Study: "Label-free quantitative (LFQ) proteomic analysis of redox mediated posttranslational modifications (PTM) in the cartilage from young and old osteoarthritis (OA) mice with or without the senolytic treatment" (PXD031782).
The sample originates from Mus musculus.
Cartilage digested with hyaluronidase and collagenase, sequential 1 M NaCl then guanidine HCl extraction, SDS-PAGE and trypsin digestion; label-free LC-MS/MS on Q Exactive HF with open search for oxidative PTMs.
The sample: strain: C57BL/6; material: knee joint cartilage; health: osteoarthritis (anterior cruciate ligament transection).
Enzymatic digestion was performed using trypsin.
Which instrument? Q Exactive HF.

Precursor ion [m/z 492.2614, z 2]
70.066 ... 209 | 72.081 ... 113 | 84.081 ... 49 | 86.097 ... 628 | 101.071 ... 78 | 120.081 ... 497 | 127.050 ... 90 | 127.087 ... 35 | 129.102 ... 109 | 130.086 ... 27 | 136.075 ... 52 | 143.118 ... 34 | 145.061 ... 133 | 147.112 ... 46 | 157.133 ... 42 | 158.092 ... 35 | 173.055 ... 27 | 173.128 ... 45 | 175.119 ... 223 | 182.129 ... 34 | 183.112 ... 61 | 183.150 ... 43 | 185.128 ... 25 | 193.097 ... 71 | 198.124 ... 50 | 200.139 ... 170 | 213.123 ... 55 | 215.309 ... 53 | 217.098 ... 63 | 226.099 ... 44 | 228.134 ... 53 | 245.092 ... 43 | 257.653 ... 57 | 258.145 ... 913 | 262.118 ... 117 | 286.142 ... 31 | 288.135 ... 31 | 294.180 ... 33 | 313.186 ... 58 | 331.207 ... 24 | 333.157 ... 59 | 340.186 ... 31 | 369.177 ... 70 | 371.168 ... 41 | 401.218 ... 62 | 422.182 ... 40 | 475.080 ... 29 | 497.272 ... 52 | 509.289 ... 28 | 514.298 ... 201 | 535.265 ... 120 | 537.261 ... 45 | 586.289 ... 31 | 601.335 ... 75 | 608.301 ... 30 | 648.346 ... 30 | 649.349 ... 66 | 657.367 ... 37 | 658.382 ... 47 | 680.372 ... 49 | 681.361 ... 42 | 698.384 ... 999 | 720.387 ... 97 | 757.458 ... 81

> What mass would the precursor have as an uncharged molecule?
982.508 Da, found by subtracting 1.00728 from the m/z and multiplying the difference by 2.

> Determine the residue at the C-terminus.
Arginine (R)

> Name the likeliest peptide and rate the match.
(cam)-DLPSPIER
How sure: very likely
Other contenders: none in contention

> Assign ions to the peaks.
70.066 is P immonium, 86.097 is L/I immonium, 145.061 is a1, 158.092 is y1-NH3, 173.055 is b1, 175.119 is y1, 257.653 is y4^2, 258.145 is a2, 286.142 is b2, 340.186 is int. PIE, 497.272 is y4-NH3, 514.298 is y4, 601.335 is y5, 680.372 is b6, 681.361 is y6-NH3, 698.384 is y6

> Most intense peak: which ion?
That peak, m/z 698.384, is y6: the last 6 residues (PSPIER), charge 1+.

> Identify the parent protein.
Immunoglobulin heavy constant gamma 2B (Ighg2b, P01867), residues 215 to 222; it is shared, with other genes numbering 3.

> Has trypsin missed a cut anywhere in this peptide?
No.

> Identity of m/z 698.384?
Ion: y6. m/z: 698.384. Corresponds to the last 6 residues (PSPIER), charge 1+.